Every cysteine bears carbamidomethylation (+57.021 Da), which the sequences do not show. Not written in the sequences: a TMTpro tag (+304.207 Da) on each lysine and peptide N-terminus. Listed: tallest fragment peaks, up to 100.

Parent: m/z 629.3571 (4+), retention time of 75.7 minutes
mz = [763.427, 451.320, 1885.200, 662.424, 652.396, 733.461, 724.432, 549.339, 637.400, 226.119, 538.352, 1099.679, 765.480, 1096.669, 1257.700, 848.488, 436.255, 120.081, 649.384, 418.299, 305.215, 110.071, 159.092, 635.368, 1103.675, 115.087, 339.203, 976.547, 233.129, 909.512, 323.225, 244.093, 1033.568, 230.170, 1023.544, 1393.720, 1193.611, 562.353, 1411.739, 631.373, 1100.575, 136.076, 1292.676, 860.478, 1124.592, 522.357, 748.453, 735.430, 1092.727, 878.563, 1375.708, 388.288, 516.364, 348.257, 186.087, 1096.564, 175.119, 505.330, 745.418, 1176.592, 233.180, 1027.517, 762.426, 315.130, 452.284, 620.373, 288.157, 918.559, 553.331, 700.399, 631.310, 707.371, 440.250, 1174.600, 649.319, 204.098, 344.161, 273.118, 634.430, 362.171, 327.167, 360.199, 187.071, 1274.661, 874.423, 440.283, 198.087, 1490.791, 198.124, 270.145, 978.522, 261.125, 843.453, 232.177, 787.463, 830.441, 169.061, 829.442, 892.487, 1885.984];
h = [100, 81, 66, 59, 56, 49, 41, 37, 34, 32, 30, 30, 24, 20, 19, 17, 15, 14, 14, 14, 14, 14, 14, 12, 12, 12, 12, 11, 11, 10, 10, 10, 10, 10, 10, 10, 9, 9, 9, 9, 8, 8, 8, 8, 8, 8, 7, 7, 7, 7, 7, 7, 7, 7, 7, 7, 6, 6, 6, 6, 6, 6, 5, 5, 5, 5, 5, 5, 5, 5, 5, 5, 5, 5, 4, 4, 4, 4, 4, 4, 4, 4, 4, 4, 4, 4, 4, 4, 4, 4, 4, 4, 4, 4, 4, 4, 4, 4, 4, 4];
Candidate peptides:
- LSGSNPYTSVTPQIINSK, probability 0.99
Modified residues: only the fixed ones; Mass error: +0.3 ppm; Bond coverage: 14 of 17; Residues the ladder does not order: S9-T11, P12-Q13
Ion assignments:
Imm-Y: 136.076
int(TSV-H2O): 270.145
int(TSV): 288.157
tag ion: 305.215
int(TPQ): 327.167
int(PQI): 339.203
int(PYT-H2O): 344.161
int(PYT): 362.171
b1: 418.299
int(TPQI): 440.250
y1: 451.320
int(PQII): 452.284
b2: 505.330
y2: 538.352
b3: 562.353
b4-H2O: 631.373
y3-NH3: 635.368
int(PYTSVT): 649.319
b4: 649.384
y3: 652.396
a5: 735.430
b5-H2O: 745.418
y4-NH3: 748.453
b5: 763.427
y4: 765.480
b6-NH3: 843.453
b6: 860.478
y5: 878.563
b7: 1023.544
y7: 1103.675
b8: 1124.592
b9-H2O: 1193.611
p++: 1257.700
b10-H2O: 1292.676
b11-H2O: 1393.720
b11: 1411.739
b12-H2O: 1490.791

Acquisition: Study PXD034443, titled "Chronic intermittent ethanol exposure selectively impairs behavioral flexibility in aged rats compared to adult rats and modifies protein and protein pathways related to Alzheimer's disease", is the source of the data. Taxon: Rattus norvegicus. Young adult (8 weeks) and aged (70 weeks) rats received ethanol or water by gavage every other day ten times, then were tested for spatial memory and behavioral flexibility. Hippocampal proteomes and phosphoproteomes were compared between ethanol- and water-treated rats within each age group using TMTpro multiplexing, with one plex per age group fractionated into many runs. Sample conditions: material: hippocampus; time: aged (70 weeks old at start); tmt mix: ethanol gavage and water gavage rats; fraction: 14. Proteolysis was carried out with trypsin. Note that the instrument was Q Exactive HF.